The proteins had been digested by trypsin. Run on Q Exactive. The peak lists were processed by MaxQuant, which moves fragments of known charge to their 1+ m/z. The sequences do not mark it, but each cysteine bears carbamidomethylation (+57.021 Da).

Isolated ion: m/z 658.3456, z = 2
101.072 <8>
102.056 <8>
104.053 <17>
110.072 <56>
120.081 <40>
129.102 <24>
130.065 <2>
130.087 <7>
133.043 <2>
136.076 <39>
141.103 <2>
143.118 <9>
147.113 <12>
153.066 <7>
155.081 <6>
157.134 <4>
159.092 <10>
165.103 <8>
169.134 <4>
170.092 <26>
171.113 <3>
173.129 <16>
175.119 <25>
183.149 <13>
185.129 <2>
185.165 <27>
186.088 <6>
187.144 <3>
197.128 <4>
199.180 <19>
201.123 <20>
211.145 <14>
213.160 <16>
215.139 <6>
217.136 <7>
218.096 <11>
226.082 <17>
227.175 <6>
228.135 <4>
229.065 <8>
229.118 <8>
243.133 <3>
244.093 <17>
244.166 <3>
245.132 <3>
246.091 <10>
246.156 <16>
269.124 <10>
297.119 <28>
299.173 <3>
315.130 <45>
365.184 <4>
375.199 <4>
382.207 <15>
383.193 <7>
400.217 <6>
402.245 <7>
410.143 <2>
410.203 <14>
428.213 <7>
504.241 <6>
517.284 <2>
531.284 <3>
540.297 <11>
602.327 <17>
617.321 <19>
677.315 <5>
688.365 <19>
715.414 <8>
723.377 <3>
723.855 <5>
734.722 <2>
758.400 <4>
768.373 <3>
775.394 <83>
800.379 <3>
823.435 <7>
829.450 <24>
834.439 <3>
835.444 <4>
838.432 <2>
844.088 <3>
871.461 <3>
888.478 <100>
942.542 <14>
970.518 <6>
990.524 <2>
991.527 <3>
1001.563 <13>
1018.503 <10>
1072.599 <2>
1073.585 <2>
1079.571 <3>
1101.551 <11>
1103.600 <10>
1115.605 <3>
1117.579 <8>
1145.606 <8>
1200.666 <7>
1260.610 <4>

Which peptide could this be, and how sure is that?
ENAILSAIEEAR
Estimated confidence: 0.99
Next best: none close

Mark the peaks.
a1 (102.056) | y1 (175.119) | b2-H2O (226.082) | b2 (244.093) | y2 (246.156) | b3-H2O (297.119) | int. NAI (299.173) | b3 (315.130) | y3 (375.199) | a4 (400.217) | b4-H2O (410.203) | b4 (428.213) | y4 (504.241) | y5 (617.321) | y6 (688.365) | y7 (775.394) | y8 (888.478) | y9 (1001.563) | y10 (1072.599)

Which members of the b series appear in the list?
b2, b3 and b4.

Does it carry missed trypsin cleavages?
No site was missed.

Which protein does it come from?
Nuclear pore protein (NEMVEDRAFT_v1g242660, A7S3U8), residues 104 to 115.